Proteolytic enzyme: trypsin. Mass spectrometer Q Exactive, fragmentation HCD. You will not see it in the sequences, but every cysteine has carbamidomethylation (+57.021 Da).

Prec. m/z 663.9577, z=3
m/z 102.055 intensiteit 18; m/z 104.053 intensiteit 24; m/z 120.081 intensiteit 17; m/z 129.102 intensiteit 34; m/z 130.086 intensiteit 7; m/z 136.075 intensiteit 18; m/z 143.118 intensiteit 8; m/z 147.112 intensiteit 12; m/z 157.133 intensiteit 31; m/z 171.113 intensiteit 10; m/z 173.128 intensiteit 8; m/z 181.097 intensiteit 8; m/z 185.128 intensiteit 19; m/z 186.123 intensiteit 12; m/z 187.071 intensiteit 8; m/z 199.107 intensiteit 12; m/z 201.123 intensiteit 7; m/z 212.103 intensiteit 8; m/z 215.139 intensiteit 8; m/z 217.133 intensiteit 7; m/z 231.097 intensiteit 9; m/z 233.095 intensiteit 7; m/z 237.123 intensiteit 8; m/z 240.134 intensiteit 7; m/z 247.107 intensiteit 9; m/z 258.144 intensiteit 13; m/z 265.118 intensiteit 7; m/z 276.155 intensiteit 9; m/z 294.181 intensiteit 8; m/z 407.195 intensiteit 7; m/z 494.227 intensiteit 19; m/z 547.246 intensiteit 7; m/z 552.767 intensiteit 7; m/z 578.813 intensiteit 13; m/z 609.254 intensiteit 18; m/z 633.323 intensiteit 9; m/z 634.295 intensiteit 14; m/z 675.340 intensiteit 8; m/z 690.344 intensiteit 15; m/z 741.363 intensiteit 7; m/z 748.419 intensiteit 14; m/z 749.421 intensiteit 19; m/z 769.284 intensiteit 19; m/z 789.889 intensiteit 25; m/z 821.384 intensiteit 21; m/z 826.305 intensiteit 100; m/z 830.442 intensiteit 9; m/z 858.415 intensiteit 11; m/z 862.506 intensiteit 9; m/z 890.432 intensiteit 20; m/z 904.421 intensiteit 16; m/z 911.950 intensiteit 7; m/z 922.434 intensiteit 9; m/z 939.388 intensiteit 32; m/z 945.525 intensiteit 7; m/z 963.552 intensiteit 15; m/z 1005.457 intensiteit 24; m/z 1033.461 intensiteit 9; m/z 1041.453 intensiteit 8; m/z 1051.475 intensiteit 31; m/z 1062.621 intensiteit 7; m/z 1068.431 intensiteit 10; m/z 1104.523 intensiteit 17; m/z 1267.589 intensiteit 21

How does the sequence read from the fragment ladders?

Precursor m/z 663.9577, charge 3+, neutral mass 1988.851 Da.

Series: y; read from: C-terminus; start: water plus a proton (19.018):
y1 147.112: +128.094 = K
y2 276.155: +129.043 = E
y3 407.195: +131.040 = M
y4 494.227: +87.032 = S
y5 609.254: +115.027 = D
y6 769.284: +160.030 = C(+57.02)
y7 826.305: +57.021 = G
y8 939.388: +113.083 = L/I
y9 1068.431: +129.043 = E
Beyond the last y ion, up to the whole peptide (MH+): 921.43 = an open gap

b ions in order from the N-terminus, measured from a proton (1.007):
b2 258.144: +257.137 = a gap that may be E + K, or R + T (this step gives no order)
b? 633.323: +375.179 = an open gap
b? 690.344: +57.021 = G
b? 821.384: +131.040 = M
b? 922.434: +101.050 = T
b? 1051.475: +129.041 = E

These singly charged ions give only part of the sequence: {257.137}{375.179}GMTELGCDSMEK. I and L are not distinguished.

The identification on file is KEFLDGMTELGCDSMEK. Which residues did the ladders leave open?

The gap of 257.137 is KE, calculated 257.138.
The gap of 375.179 is FLD, calculated 375.179.
Calculated mass 1988.853 Da; observed 1988.851 Da.

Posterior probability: 0.99
Peaks accounted for:
imm. E	102.055
imm. M	104.053
imm. F	120.081
y1-H2O	129.102
y1-NH3	130.086
internal-LG-CO	143.118
y1	147.112
internal-LG	171.113
internal-TE	231.097
internal-MT	233.095
b2-H2O	240.134
b2	258.144
y2	276.155
y3	407.195
y4	494.227
y5	609.254
b5	633.323
b6	690.344
y6	769.284
b7	821.384
y7	826.305
b8-H2O	904.421
b8	922.434
y8	939.388
b9-H2O	1033.461
b9	1051.475
y9	1068.431